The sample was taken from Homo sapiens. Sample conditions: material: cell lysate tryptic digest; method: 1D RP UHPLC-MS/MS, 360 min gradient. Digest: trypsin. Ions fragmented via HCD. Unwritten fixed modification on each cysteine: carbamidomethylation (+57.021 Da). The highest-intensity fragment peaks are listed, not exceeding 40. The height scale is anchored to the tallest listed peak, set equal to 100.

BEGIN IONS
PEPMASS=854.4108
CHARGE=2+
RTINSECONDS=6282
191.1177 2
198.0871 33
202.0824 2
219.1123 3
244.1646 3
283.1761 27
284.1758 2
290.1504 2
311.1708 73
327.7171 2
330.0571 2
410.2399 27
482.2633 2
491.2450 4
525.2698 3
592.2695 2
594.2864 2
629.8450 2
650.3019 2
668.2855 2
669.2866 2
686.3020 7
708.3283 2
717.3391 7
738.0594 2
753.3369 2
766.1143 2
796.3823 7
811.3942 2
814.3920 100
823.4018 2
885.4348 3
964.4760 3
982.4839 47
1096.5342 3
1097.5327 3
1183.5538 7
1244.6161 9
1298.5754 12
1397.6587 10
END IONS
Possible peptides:
1. [Carbamyl]-PGLVDSNPAPPESQEK (0.99)
Modifications: carbamylation on the N-terminus; Molecular formula: C72H114N20O28; Monoisotopic mass: 1706.8111 Da; Precursor error: -2.4 ppm; Bonds covered: 10 of 15; Source protein: Cytochrome c oxidase copper chaperone (COX17, Q14061); Residues: 2-17; Precursor neutral mass: 1706.807 Da; Residues the ladder does not order: P1-G2, P11-E12, S13-K16
Fragment assignments: b2 at 198.0871, int. SN at 202.0824, a3 at 283.1761, b3 at 311.1708, b4 at 410.2399, y4 at 491.2450, b5 at 525.2698, b6-H2O at 594.2864, int. PPESQE at 668.2855, b7-H2O at 708.3283, y6 at 717.3391, y7-H2O at 796.3823, y7 at 814.3920, b8 at 823.4018, y8 at 885.4348, y9-H2O at 964.4760, y9 at 982.4839, y10 at 1096.5342, y10 iso1 at 1097.5327, y11 at 1183.5538, y12 at 1298.5754, y13 at 1397.6587